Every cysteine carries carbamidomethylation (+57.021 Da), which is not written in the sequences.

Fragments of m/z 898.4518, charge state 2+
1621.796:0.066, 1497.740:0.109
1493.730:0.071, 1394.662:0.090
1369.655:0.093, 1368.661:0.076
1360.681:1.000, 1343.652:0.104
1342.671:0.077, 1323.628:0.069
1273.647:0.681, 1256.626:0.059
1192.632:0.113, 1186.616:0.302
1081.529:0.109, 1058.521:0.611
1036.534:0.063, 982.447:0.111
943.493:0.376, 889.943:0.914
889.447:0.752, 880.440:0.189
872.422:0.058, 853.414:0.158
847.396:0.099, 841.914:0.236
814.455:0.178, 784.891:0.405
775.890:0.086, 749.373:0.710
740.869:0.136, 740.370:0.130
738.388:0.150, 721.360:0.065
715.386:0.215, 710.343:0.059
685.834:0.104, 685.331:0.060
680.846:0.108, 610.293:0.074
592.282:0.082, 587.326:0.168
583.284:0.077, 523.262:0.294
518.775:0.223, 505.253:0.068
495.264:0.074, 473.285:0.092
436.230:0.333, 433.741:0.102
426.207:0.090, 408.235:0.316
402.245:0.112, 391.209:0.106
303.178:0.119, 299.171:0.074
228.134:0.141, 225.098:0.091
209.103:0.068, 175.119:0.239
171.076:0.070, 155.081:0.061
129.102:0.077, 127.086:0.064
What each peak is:
ion	m/z
y1	175.119
internal-AH	209.103
internal-HS	225.098
b2	228.134
b3	299.171
y2	303.178
y3	402.245
a4	408.235
b4	436.230
y4	473.285
a5	495.264
b5-H2O	505.253
b5	523.262
y5	587.326
b6-H2O	592.282
b6	610.293
y12^2	680.846
y6	715.386
b7-NH3	721.360
b7	738.388
y13-H2O^2	740.370
y13-H2O^2 isotope	740.869
y13^2	749.373
y14-H2O^2	775.890
y14^2	784.891
y7	814.455
y15^2	841.914
b8	853.414
prec-H2O^2	889.447
prec-NH3^2	889.943
y8	943.493
y9	1058.521
b10	1081.529
y10	1186.616
y11-NH3	1256.626
y11	1273.647
b12	1323.628
y12-H2O	1342.671
y12-NH3	1343.652
y12	1360.681
b13	1394.662
b14	1493.730
y13	1497.740
b15	1621.796
First choice: LNAHSSKDEVQNAVQR [0.99]
PTMs: none | Formula: C73H122N26O27 | Cleavages seen: 15 of 15 | Organism: Homo sapiens

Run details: The sample is from Homo sapiens. Recorded for this sample: material: lung tissue; clinical group: adjacent non-malignant lung tissue; method: nanoLC-MS/MS, Q Exactive Plus, data-dependent, label-free. Fragmented by HCD.